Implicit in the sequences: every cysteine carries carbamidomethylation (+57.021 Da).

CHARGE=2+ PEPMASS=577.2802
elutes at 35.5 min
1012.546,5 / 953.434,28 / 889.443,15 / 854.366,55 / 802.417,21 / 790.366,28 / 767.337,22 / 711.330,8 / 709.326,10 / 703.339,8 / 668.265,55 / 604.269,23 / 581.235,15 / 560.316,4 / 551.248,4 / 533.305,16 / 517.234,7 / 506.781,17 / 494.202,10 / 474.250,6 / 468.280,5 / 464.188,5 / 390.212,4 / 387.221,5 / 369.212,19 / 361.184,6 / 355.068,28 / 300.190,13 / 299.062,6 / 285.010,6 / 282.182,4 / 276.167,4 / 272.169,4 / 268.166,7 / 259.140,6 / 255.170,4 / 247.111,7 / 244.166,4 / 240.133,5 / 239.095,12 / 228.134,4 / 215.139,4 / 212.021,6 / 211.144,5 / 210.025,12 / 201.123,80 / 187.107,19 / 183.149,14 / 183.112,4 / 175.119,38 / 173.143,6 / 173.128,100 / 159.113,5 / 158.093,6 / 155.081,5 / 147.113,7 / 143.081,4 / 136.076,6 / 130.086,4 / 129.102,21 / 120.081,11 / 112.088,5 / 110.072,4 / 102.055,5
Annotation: 175.119 (y1); 494.202 (y4); 581.235 (y5); 668.265 (y6); 767.337 (y7); 854.366 (y8); 953.434 (y9); 201.123 (b2); 300.190 (b3); 387.221 (b4); 158.093 (y1-17); 517.234 (y5-64); 604.269 (y6-64); 703.339 (y7-64); 790.366 (y8-64); 183.112 (b2-18); 282.182 (b3-18); 369.212 (b4-18); 468.280 (b5-18); 173.128 (a2); 159.113 (internal-VS-28); 187.107 (internal-VS); 112.088 (imm(R-17))
Possible sequences:
1. SIVSVSSGM(+15.99)DR 99%
Modified residues: oxidation on M9; Theoretical neutral mass: 1152.5445 Da; Residues the ladder does not order: S1-I2, G8-D10

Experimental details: The material is from Marchantia polymorpha. Proteins were subjected to digestion with trypsin. How were the spectra acquired? On Q Exactive Plus, using HCD.